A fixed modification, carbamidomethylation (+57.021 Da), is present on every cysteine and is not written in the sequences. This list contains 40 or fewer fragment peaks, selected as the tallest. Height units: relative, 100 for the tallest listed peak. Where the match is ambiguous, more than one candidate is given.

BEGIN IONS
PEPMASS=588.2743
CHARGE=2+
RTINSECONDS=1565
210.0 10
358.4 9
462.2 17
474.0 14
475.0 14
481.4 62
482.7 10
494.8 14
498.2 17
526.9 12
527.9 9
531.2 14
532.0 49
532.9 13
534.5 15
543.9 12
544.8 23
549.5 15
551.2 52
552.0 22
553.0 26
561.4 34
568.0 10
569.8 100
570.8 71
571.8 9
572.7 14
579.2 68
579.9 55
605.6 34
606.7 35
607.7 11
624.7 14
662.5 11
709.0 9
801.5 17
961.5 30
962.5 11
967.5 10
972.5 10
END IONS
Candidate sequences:
- LTCSYPSYGK | 99%
Modified residues: only the fixed ones
Theoretical neutral mass: 1174.5329 Da
Precursor error: +1.0 ppm
Bond coverage: 6 of 9
Peptide ends: one end was not made by the enzyme
Residues whose order the peaks leave open: P6-Y8, G9-K10
Fragment assignments: 462.2 [b_4] | 481.4 [y_8++] | 532.0 [y_9++] | 551.2 [y_5] | 552.0 [y_5 isotope] | 579.2 [p-H2O++] | 801.5 [y_7] | 961.5 [y_8] | 962.5 [y_8 isotope] | 972.5 [b_8]

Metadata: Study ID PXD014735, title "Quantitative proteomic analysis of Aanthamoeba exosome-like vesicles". Origin (species): Acanthamoeba castellanii. Sample conditions: strain: ATCC 30010; material: extracellular vesicles from culture supernatant; medium: PYG medium (proteose peptone yeast extract glucose); extract: exosome-like vesicle protein, trypsin digest, desalted. Proteins were subjected to digestion with trypsin. Acquired on LTQ Orbitrap with CID. MS2 resolution: low (0.5 m/z tolerance).